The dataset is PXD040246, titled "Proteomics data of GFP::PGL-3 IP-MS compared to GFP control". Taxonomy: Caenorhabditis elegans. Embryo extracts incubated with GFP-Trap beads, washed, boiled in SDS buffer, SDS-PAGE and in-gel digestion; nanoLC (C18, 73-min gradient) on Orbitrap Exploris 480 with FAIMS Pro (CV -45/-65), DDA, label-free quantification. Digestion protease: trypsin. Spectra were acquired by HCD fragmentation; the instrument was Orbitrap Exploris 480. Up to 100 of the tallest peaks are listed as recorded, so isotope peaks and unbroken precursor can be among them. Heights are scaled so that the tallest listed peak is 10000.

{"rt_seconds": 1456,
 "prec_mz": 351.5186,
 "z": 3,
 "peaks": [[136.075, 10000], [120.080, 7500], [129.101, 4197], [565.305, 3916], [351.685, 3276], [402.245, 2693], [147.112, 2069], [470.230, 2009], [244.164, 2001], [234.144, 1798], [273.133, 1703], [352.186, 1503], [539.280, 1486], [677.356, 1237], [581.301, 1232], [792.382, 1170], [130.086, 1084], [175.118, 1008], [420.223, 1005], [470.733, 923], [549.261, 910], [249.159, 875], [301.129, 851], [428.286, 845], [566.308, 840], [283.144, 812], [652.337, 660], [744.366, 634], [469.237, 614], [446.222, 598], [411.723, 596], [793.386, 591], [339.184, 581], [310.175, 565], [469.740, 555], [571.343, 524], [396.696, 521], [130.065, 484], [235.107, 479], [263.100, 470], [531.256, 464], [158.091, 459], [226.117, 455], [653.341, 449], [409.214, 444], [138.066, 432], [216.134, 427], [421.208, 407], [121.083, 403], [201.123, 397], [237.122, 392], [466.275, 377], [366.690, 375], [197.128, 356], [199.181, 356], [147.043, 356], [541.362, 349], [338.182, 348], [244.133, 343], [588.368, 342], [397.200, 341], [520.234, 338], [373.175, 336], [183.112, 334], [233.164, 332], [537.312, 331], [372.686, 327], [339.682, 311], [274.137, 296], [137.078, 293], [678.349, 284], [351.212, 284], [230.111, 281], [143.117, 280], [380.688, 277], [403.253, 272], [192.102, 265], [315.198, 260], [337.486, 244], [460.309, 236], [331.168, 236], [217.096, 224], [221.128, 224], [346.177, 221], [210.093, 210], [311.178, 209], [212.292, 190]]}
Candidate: IFDKEWSK - near certain, 99%
Calculated mass: 1051.5338 Da | Precursor error: +0.1 ppm | Bonds covered: 7 of 7 | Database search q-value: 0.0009 | Protein's organism: Caenorhabditis elegans | Measured neutral mass: 1051.534 Da | Order not fixed by the main ion series: none
Interpreted peaks: y1 at 147.112, y2 at 234.144, y3 at 420.223, y4 at 549.261, y5 at 677.356, y5²⁺ at 339.184, y6 at 792.382, y6²⁺ at 396.696, y7²⁺ at 470.230, y1-H2O at 129.101, y1-NH3 at 130.086, y2-H2O at 216.134, y4-H2O at 531.256, b4-NH3²⁺ at 244.133, a2 at 233.164, internal FDKE at 520.234, imm(F) at 120.080, imm(F) 13C at 121.083, y5²⁺ 13C at 339.682, y6²⁺ 13C at 397.200, y7²⁺ 13C at 470.733, y6 13C at 793.386